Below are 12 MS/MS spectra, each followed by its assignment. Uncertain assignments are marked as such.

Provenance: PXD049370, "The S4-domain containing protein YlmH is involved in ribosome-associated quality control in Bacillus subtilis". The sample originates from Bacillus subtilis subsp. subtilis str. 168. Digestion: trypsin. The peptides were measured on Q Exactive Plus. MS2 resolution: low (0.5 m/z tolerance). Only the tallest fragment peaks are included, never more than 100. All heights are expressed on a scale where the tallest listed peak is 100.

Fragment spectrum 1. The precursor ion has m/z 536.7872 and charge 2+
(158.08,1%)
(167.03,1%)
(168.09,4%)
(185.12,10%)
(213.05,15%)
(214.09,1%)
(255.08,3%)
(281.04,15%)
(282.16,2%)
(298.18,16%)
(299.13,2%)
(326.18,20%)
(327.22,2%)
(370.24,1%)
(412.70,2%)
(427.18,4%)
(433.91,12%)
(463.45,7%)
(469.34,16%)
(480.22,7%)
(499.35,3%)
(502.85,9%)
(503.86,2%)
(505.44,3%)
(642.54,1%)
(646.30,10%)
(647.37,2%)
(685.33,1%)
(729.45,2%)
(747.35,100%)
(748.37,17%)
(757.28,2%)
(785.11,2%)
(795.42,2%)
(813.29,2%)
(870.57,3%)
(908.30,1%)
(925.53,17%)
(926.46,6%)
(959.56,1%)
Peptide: no peptide assigned

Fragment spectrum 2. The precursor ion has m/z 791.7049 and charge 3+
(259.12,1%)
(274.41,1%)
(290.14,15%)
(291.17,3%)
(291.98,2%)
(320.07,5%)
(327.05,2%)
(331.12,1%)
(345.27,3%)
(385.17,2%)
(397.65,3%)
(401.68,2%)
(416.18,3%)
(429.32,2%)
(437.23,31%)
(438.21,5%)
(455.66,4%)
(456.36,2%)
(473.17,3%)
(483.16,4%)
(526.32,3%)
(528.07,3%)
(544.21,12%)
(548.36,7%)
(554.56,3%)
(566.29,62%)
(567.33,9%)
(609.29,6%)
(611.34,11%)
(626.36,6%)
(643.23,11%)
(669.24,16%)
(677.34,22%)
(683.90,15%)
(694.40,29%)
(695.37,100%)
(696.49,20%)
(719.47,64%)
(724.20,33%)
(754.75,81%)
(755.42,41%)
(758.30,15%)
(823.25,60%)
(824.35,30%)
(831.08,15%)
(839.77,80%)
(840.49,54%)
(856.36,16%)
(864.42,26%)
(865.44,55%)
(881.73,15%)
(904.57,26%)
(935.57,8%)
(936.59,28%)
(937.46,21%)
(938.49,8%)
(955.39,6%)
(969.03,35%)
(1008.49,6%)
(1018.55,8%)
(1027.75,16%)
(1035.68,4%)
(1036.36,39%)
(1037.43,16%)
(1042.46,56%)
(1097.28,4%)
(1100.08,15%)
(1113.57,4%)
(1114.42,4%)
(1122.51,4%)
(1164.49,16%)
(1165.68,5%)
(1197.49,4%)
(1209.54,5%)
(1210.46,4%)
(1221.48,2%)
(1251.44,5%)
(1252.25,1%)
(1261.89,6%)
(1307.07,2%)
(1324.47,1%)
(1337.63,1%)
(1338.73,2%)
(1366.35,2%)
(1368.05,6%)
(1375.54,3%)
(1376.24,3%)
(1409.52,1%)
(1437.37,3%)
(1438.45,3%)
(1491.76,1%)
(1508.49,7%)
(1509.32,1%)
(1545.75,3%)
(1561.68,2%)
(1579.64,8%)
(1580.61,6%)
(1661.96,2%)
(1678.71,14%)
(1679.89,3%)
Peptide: DGFYQIVNVQSDAAAVQ(deam)EFDR
Confidence: 98%
Competing matches: n/a
Interpreted peaks:
y2: 290.14
b3: 320.07
y3: 437.23
y3 iso1: 438.21
b4: 483.16
y4-H2O: 548.36
y4: 566.29
y4 iso1: 567.33
b5: 611.34
b11++: 626.36
y12++: 669.24
y5-H2O: 677.34
b12++: 683.90
y5: 695.37
y5 iso1: 696.49
b6: 724.20
b14++: 754.75
b7: 823.25
b7 iso1: 824.35
b16-H2O++: 831.08
b16++: 839.77
y7: 865.44
y16++: 881.73
b17++: 904.57
y8: 936.59
b18++: 969.03
a9: 1008.49
y18++: 1027.75
b9: 1036.36
b9 iso1: 1037.43
b19++: 1042.46
b20++: 1100.08
y10: 1122.51
b10: 1164.49
b10 iso1: 1165.68
y11: 1209.54
y11 iso1: 1210.46
b11: 1251.44
b11 iso1: 1252.25
y12: 1337.63
b15: 1579.64
b15 iso1: 1580.61
b16: 1678.71
b16 iso1: 1679.89

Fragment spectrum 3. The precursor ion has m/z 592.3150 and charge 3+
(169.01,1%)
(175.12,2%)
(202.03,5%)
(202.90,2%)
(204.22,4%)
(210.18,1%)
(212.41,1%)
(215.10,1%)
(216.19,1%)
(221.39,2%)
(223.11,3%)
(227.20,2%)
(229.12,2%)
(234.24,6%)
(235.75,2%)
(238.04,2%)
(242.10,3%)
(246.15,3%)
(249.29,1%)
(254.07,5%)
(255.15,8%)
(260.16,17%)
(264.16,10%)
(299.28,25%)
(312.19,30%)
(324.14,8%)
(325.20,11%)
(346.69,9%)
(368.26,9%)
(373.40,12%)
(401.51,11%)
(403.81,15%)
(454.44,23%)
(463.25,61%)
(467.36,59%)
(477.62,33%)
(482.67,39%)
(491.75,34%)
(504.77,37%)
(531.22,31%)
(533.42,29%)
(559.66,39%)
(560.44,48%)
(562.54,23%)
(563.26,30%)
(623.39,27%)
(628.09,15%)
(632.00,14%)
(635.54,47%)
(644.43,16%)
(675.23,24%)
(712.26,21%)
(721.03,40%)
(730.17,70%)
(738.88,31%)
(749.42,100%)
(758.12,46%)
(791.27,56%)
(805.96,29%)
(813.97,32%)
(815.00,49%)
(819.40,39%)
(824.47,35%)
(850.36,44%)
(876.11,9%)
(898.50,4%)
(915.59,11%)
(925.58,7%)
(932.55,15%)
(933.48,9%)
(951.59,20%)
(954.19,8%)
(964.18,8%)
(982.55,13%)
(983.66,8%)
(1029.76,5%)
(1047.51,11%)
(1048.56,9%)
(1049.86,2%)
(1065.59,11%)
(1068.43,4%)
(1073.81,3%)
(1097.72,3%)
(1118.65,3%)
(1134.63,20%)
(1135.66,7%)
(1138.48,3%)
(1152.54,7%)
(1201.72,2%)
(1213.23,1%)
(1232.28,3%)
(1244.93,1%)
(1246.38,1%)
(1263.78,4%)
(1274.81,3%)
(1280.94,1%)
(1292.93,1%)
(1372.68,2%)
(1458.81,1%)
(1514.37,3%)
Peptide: (ac)-KQPVQSNTTNFDILK
Confidence: 85%
Competing matches: n/a
Interpreted peaks:
y2-H2O: 242.10
y2: 260.16
b2: 299.28
b5++: 312.19
a3: 368.26
y3: 373.40
b7-H2O++: 403.81
b8-H2O++: 454.44
b8++: 463.25
b9-H2O++: 504.77
y9++: 533.42
b5: 623.39
y11-H2O++: 632.00
y5: 635.54
b11++: 644.43
y13++: 738.88
y6: 749.42
b13++: 758.12
b14-H2O++: 805.96
b14++: 815.00
b7: 824.47
y7: 850.36
b8: 925.58
y8: 951.59
y9-H2O: 1047.51
y9-H2O iso1: 1048.56
y9: 1065.59
y10-H2O: 1134.63
y10-H2O iso1: 1135.66
y10: 1152.54

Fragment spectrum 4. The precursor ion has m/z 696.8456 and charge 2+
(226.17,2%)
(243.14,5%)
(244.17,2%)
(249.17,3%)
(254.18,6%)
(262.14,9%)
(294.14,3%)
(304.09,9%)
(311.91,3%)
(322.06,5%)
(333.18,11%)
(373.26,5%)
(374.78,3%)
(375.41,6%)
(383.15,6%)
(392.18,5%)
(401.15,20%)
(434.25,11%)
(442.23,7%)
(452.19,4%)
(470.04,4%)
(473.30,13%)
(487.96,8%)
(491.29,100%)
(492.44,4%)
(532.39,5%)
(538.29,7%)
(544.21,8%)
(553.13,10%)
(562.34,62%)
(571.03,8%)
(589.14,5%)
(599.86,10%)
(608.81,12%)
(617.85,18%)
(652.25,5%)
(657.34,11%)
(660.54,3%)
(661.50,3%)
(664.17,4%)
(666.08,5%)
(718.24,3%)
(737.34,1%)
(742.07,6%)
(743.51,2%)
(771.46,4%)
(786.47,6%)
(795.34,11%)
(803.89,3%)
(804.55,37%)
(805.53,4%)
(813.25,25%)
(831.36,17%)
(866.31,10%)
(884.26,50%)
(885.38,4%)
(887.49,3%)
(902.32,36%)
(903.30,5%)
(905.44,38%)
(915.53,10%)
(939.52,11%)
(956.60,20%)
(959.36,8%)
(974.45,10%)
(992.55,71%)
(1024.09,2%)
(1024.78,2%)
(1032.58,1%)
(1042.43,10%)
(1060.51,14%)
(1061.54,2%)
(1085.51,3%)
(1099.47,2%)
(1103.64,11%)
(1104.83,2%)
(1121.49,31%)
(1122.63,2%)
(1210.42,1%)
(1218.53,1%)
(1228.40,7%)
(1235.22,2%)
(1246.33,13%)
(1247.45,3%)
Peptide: ASIQ(deam)STEIAGTGEK
Confidence: 99%
Competing matches: n/a
Interpreted peaks:
b3-H2O: 254.18
y3: 333.18
a4: 373.26
b4-H2O: 383.15
b4: 401.15
y4: 434.25
y5-H2O: 473.30
y10-H2O++: 487.96
y5: 491.29
y5 iso1: 492.44
y6-H2O: 544.21
y6: 562.34
b6: 589.14
y12-H2O++: 608.81
y12++: 617.85
y7-H2O: 657.34
y13++: 661.50
b7: 718.24
y8-H2O: 786.47
y8: 804.55
y8 iso1: 805.53
b8: 831.36
y9-H2O: 887.49
b9: 902.32
b9 iso1: 903.30
y9: 905.44
b10: 959.36
y10-H2O: 974.45
y10: 992.55
b11-H2O: 1042.43
b11: 1060.51
b11 iso1: 1061.54
b12-H2O: 1099.47
y11: 1121.49
y11 iso1: 1122.63

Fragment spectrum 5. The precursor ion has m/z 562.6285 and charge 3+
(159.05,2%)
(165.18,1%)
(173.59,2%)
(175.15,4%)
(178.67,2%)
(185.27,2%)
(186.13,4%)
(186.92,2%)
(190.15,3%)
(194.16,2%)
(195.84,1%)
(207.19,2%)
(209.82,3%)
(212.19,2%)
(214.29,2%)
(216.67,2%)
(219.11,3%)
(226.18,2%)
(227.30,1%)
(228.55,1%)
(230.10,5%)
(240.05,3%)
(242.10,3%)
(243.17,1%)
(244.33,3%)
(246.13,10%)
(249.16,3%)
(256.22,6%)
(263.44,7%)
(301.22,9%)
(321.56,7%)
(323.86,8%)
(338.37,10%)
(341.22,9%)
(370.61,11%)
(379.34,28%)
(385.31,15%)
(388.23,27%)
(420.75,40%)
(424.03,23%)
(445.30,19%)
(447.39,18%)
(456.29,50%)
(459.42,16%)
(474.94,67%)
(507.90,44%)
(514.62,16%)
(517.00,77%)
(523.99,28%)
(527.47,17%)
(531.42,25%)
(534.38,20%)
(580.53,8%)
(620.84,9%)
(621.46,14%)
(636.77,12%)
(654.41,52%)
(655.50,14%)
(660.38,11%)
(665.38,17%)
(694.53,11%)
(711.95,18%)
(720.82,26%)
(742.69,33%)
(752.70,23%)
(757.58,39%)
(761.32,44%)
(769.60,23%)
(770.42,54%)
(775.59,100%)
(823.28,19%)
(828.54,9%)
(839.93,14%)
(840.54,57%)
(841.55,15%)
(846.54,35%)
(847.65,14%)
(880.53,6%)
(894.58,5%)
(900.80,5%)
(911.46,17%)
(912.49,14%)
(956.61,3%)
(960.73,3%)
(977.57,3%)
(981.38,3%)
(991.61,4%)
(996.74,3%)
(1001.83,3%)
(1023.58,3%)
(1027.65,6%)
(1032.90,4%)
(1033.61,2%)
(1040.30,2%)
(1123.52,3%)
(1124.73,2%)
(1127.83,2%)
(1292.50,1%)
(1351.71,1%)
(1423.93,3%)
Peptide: LANEILDAAN(deam)NTGAAVK
Confidence: 90%
Competing matches: LANEILDAANN(deam)TGAAVK (10%)
Interpreted peaks (top candidate):
b2: 185.27
y2: 246.13
y8-H2O++: 379.34
b7++: 385.31
y4 or y8++: 388.23
b8++: 420.75
y9++: 424.03
y5: 445.30
b9-H2O++: 447.39
b9++: 456.29
y10++: 459.42
y11-H2O++: 507.90
y11++: 517.00
b6: 654.41
b6 iso1: 655.50
y7: 660.38
y14++: 694.53
b15-H2O++: 711.95
b15++: 720.82
y15-H2O++: 742.69
b16-H2O++: 761.32
b7: 769.60
b16++: 770.42
y8: 775.59
y9-H2O: 828.54
b8: 840.54
b8 iso1: 841.55
y9: 846.54
y9 iso1: 847.65
b9-NH3: 894.58
b9: 911.46

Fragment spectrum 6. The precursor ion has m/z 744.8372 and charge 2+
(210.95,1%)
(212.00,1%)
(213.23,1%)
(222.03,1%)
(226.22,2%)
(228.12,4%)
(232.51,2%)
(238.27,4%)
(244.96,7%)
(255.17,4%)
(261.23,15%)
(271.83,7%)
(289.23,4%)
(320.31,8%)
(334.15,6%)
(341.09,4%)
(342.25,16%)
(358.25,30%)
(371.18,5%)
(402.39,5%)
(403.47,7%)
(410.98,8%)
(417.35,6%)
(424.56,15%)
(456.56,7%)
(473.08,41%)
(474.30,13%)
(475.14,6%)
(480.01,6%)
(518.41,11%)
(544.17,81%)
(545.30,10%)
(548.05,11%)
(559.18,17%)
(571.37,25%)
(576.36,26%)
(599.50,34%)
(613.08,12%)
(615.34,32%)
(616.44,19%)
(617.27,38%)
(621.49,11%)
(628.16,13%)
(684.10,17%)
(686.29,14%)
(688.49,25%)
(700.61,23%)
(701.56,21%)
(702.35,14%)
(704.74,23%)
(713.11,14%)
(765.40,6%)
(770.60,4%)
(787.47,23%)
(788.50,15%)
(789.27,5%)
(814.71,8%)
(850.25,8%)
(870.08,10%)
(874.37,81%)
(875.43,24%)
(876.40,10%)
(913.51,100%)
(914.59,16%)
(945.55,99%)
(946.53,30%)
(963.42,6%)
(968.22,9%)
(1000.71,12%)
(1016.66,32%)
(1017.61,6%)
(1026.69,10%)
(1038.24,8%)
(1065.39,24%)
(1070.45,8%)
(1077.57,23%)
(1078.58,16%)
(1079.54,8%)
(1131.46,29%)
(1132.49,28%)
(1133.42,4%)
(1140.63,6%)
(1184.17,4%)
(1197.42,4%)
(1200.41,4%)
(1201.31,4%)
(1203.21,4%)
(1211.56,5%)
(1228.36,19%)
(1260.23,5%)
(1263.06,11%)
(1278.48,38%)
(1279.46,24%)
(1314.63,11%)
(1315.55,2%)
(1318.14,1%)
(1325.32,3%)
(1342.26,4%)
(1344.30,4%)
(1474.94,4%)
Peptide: (+26)-LAM(ox)DAASSEFYNK
Confidence: 90%
Competing matches: n/a
Interpreted peaks:
y2: 261.23
b3: 358.25
b4 or y8++: 473.08
b5: 544.17
b5 iso1: 545.30
y4: 571.37
b6: 615.34
y5: 700.61
y6: 787.47
y7: 874.37
y7 iso1: 875.43
y8: 945.55
y8 iso1: 946.53
y9: 1016.66
y9 iso1: 1017.61
b10: 1065.39
y10: 1131.46
y11: 1278.48
y11 iso1: 1279.46
a12: 1314.63

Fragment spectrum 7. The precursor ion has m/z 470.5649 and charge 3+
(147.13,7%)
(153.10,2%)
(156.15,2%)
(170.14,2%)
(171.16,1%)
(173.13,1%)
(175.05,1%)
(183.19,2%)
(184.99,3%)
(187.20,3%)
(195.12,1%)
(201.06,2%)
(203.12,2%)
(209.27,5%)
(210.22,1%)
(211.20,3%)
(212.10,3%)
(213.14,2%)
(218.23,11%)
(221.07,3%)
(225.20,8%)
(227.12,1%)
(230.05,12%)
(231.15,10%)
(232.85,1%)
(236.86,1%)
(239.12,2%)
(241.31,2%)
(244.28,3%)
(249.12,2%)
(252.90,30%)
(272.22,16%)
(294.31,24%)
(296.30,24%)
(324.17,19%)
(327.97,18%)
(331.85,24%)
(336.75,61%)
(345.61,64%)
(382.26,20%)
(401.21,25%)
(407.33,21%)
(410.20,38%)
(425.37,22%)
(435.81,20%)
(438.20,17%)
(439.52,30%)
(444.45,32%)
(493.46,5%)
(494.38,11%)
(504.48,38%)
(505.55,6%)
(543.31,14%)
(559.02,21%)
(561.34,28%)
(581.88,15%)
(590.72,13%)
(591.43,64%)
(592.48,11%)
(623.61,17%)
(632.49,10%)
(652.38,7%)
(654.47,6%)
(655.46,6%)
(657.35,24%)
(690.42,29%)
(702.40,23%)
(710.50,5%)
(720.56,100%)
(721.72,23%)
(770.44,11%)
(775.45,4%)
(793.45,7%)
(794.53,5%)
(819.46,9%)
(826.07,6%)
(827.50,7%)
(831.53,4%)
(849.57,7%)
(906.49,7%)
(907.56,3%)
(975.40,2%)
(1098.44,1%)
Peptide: TKDN(deam)TEESPIFK
Confidence: 85%
Competing matches: n/a
Interpreted peaks:
y1: 147.13
y4++: 252.90
y2: 294.31
y5++: 296.30
b6-H2O++: 336.75
b6++: 345.61
y3: 407.33
b7++: 410.20
y7++: 425.37
b9-H2O++: 493.46
y4: 504.48
y4 iso1: 505.55
b5-H2O: 543.31
b10++: 559.02
b5: 561.34
y10-H2O++: 581.88
y10++: 590.72
y5: 591.43
y5 iso1: 592.48
b11-H2O++: 623.61
b11++: 632.49
b6: 690.42
y6: 720.56
y6 iso1: 721.72
b7: 819.46
y7-H2O: 831.53
y7: 849.57
b8: 906.49
b8 iso1: 907.56

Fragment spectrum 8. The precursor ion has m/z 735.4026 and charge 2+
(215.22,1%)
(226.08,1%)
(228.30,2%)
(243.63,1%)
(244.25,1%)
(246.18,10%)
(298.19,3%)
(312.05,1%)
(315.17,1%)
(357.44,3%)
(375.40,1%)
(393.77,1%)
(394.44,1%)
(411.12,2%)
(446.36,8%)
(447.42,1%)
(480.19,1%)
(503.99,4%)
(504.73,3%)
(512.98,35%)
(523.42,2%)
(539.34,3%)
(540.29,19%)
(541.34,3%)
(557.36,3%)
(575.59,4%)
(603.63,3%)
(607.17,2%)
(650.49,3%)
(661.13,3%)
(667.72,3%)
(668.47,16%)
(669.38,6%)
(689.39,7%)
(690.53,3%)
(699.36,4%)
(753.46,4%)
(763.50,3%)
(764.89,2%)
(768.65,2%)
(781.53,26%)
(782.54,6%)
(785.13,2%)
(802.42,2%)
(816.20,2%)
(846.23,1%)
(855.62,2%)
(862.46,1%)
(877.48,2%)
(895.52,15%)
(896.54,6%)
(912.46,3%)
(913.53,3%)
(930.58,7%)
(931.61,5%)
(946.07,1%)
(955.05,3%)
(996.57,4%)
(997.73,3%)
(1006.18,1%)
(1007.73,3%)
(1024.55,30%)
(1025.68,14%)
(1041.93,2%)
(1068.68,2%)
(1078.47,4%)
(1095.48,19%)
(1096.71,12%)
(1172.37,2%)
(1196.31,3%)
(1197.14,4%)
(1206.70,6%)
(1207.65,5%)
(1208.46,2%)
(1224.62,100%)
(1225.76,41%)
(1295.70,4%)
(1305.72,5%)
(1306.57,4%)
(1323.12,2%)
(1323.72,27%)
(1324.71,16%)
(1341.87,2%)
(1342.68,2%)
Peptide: (fo)-LRLEQLNEAEVK
Confidence: 90%
Competing matches: n/a
Interpreted peaks:
y2: 246.18
b2: 298.19
y4: 446.36
y4 iso1: 447.42
b8++: 512.98
b4-NH3: 523.42
b4: 540.29
b4 iso1: 541.34
y5-H2O: 557.36
b5-H2O: 650.49
b5: 668.47
b5 iso1: 669.38
y6: 689.39
y6 iso1: 690.53
a6: 753.46
b6-H2O: 763.50
b6: 781.53
b6 iso1: 782.54
y7: 802.42
b7-H2O: 877.48
b7: 895.52
b7 iso1: 896.54
y8-H2O: 912.46
y8-NH3: 913.53
y8: 930.58
y8 iso1: 931.61
a8: 996.57
b8: 1024.55
b8 iso1: 1025.68
b9: 1095.48
b10-H2O: 1206.70
b10: 1224.62
b10 iso1: 1225.76
a11: 1295.70
b11-H2O: 1305.72
b11-H2O iso1: 1306.57
b11: 1323.72
b11 iso1: 1324.71

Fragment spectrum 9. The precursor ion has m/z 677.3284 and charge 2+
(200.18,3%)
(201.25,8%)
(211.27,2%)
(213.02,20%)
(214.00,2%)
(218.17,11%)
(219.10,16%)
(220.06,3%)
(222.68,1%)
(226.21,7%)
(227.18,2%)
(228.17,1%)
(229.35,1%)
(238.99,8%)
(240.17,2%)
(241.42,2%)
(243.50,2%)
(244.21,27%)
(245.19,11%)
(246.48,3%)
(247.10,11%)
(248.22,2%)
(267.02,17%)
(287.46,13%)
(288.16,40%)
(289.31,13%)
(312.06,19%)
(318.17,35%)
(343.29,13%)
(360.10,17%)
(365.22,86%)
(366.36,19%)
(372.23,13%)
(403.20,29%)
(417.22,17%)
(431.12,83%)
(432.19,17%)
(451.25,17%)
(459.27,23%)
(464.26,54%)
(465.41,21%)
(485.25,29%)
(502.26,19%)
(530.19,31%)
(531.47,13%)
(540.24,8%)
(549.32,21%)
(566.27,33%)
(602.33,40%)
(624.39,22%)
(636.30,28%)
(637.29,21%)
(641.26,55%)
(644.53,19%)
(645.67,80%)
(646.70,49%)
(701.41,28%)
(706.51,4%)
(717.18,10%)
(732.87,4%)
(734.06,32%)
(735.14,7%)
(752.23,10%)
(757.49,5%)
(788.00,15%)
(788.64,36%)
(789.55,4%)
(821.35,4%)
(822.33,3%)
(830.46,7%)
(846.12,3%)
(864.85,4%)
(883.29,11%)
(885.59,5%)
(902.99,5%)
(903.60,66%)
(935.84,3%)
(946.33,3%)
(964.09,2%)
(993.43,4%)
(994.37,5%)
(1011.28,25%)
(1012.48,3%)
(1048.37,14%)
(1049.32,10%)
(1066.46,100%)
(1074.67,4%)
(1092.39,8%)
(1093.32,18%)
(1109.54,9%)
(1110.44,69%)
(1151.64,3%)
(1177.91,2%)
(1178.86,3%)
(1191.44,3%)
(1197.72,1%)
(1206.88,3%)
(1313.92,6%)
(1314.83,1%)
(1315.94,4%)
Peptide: (+26)-FNYDSVMQVPK
Confidence: 60%
Competing matches: n/a
Interpreted peaks:
y2-H2O: 226.21
y2: 244.21
b2: 288.16
y3: 343.29
b3: 451.25
b4-NH3: 549.32
b4: 566.27
y5: 602.33
b5-NH3: 636.30
y6: 701.41
b6: 752.23
y7: 788.64
y7 iso1: 789.55
b7: 883.29
y8-H2O: 885.59
y8: 903.60
b8-H2O: 993.43
b8-NH3: 994.37
b8: 1011.28
y9: 1066.46
b9-H2O: 1092.39
b9: 1110.44

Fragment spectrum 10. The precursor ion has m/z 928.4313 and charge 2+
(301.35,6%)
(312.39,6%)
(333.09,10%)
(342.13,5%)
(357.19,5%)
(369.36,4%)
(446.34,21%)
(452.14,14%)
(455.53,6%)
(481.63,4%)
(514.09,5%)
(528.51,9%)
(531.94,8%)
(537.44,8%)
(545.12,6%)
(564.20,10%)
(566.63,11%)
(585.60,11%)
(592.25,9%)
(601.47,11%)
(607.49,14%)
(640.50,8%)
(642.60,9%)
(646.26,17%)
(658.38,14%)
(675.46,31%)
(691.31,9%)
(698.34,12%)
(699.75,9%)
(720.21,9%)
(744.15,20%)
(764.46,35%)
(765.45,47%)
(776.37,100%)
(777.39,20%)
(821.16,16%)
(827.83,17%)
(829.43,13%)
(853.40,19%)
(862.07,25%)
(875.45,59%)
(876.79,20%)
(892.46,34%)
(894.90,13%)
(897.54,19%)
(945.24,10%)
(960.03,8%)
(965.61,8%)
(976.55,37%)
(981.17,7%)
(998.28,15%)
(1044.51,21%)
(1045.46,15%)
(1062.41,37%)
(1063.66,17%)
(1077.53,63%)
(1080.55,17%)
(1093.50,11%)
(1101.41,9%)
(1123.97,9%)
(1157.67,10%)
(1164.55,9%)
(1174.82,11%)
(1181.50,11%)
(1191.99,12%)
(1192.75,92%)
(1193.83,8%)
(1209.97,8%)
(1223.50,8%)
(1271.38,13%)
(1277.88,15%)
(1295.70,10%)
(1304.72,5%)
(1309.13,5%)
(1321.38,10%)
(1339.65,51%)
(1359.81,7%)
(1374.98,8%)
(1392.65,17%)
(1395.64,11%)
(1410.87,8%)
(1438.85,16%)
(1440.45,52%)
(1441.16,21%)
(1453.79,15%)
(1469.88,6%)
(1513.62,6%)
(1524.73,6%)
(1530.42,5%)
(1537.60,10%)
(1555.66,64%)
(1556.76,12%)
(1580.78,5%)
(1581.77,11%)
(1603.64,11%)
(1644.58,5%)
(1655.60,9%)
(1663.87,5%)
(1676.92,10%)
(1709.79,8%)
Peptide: NSVDTFN(deam)TTVTNDLGEK
Confidence: 99%
Competing matches: n/a
Interpreted peaks:
b3: 301.35
y3: 333.09
y4: 446.34
b6-H2O: 646.26
y6-NH3: 658.38
y6: 675.46
y7: 776.37
y7 iso1: 777.39
y15++: 827.83
y8: 875.45
y9: 976.55
b10-H2O: 1062.41
y10: 1077.53
b10: 1080.55
b11-NH3: 1164.55
b11: 1181.50
y11: 1192.75
y11 iso1: 1193.83
b12: 1295.70
y12: 1339.65
b13-H2O: 1392.65
y14: 1555.66
y14 iso1: 1556.76
b15: 1580.78
b16: 1709.79

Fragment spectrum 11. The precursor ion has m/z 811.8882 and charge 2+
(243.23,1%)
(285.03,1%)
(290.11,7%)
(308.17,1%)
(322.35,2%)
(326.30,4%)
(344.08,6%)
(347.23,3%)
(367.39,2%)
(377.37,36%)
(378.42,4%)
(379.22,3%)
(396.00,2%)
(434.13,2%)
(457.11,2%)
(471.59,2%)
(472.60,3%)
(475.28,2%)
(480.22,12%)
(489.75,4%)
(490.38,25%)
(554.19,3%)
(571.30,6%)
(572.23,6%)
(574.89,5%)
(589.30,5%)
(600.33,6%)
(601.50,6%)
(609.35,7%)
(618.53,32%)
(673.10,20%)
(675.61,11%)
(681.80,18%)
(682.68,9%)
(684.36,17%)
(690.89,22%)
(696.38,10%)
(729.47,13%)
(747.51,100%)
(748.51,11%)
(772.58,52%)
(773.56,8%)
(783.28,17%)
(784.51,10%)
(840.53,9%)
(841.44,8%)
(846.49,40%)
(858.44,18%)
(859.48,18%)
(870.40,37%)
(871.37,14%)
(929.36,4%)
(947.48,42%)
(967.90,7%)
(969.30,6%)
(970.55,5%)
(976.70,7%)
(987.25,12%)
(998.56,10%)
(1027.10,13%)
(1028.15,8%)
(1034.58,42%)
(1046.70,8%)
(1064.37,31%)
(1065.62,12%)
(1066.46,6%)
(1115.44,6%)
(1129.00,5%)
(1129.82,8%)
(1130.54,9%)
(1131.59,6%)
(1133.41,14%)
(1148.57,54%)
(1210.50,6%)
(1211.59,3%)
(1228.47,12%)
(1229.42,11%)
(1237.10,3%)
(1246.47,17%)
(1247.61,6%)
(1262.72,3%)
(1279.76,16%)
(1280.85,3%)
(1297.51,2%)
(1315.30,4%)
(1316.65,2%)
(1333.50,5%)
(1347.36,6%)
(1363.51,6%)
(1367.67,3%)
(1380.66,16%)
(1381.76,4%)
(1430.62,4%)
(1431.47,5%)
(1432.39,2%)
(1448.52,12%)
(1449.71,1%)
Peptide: LQ(deam)TMNSTVEQLSDR
Confidence: 98%
Competing matches: n/a
Interpreted peaks:
b2: 243.23
y2: 290.11
b3-H2O: 326.30
b3: 344.08
y3: 377.37
y3 iso1: 378.42
b4: 475.28
y4: 490.38
b5-H2O: 571.30
b5-NH3: 572.23
y10++: 574.89
b5: 589.30
y5-H2O: 600.33
y5-NH3: 601.50
y5: 618.53
y12++: 690.89
y6-H2O: 729.47
y6: 747.51
y6 iso1: 748.51
y7: 846.49
b8-H2O: 858.44
b8-NH3: 859.48
y8: 947.48
y9: 1034.58
b10-H2O: 1115.44
y10-H2O: 1130.54
b10: 1133.41
y10: 1148.57
b11: 1246.47
b11 iso1: 1247.61
y11-NH3: 1262.72
y11: 1279.76
y11 iso1: 1280.85
b12-NH3: 1316.65
b12: 1333.50
y12: 1380.66
y12 iso1: 1381.76
b13-H2O: 1430.62
b13: 1448.52
b13 iso1: 1449.71

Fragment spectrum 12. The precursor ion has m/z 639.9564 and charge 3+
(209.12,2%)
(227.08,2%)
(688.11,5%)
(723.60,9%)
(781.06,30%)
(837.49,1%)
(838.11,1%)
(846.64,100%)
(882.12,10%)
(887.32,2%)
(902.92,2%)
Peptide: (ac)-LAMDAASSEFYNKEDGK
Confidence: 35%
Competing matches: n/a
Interpreted peaks:
b2: 227.08
y12++: 688.11
y13++: 723.60
y14++: 781.06
y15++: 846.64
y16++: 882.12